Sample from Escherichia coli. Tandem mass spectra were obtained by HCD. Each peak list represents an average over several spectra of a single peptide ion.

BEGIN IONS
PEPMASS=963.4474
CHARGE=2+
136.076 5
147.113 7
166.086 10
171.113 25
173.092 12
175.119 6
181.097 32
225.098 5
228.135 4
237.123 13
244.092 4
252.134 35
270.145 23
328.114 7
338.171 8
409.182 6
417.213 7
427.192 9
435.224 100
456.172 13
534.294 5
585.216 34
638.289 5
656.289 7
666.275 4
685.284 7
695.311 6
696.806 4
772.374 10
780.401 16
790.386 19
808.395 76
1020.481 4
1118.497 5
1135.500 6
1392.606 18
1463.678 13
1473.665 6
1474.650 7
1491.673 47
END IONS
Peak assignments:
mz,ion
166.086,y1
237.123,y2
338.171,y3
435.224,y4
534.294,y5
1118.497,y10
225.098,b2
427.192,b4
638.289,b6
695.311,b7
808.395,b8
1020.481,b10
1135.500,b11
1392.606,b13
696.806,b13^2
1491.673,b14
417.213,y4-H2O
409.182,b4-H2O
790.386,b8-H2O
1473.665,b14-H2O
1474.650,b14-NH3
780.401,a8
1463.678,a14
171.113,int(GI)
173.092,int(TA)
244.092,int(DQ)
252.134,int(PTA-H2O)
270.145,int(PTA)
328.114,int(PDD)
456.172,int(PDDQ)
585.216,int(PDDQE)
First choice: HSTTPNGIPDDQEVPTAF (firm)
PTMs: none | Matched intensity: 87% | Bond coverage: 12 of 17 | Species: Escherichia coli | Stretches of unproven order: H1-S2, P5-N6, P9-D10, Q12-E13